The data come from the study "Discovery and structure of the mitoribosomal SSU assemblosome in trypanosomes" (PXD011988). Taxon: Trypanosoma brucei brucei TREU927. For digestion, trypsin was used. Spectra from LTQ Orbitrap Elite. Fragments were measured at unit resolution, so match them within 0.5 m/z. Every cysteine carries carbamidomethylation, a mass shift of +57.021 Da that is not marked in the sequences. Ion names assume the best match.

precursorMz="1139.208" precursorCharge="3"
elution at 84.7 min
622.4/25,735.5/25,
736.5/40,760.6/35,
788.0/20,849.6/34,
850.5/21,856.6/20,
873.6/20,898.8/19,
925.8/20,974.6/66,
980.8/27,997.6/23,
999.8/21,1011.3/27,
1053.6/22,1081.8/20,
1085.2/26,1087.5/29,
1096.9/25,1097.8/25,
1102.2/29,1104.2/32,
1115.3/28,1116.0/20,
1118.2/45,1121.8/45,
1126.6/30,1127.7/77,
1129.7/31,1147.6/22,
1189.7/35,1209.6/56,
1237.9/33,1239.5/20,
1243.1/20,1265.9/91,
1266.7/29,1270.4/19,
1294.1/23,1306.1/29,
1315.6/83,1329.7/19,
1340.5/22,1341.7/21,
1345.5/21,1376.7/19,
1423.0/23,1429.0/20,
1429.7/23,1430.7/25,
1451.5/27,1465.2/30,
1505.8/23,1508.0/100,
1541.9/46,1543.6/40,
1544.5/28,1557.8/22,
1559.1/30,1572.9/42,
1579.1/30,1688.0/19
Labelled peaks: y6 = 760.6 | y7 = 873.6 | y8 = 974.6 | y9 = 1087.5 | y16^2+ = 898.8 | y22^2+ = 1209.6 | y23^2+ = 1265.9 | y24^2+ = 1315.6 | y28^2+ = 1508.0 | y29^2+ = 1543.6 | y30^2+ = 1579.1 | y7-NH3 = 856.6
Peptide matches:
- DGSAANGDVVLCSGFGISNPATDTLTIDELVER with a sodium ion in place of a proton (+21.982 Da) (unlocalised) [0.40]